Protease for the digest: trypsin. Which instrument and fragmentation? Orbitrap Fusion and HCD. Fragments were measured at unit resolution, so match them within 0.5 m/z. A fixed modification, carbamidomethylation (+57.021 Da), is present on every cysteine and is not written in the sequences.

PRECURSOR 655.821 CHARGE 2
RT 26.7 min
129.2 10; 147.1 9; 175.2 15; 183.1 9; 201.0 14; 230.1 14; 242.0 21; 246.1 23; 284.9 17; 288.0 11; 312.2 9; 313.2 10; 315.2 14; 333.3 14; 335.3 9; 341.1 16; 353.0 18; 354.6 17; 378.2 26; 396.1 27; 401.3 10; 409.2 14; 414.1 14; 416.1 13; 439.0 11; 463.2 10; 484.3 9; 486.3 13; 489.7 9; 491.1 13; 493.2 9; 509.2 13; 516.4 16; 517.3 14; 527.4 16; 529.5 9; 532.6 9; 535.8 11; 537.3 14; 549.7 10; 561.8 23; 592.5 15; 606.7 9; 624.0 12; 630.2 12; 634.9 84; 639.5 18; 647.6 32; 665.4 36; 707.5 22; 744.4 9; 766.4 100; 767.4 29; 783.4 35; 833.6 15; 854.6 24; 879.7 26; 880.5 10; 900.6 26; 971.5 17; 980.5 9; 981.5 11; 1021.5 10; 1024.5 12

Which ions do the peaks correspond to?
* 175.2 = y1 +R
* 246.1 = y2 +A
* 409.2 = y3 +Y
* 537.3 = y4 +Q
* 665.4 = y5 +Q
* 766.4 = y6 +T
* 879.7 = y7 +I
* 980.5 = y8 +T
* 313.2 = b4-H2O
* 414.1 = b5-H2O
* 527.4 = b6-H2O
* 767.4 = y6 isotope
* 880.5 = y7 isotope

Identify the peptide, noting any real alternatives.
EGGSTITQQYAR (99%)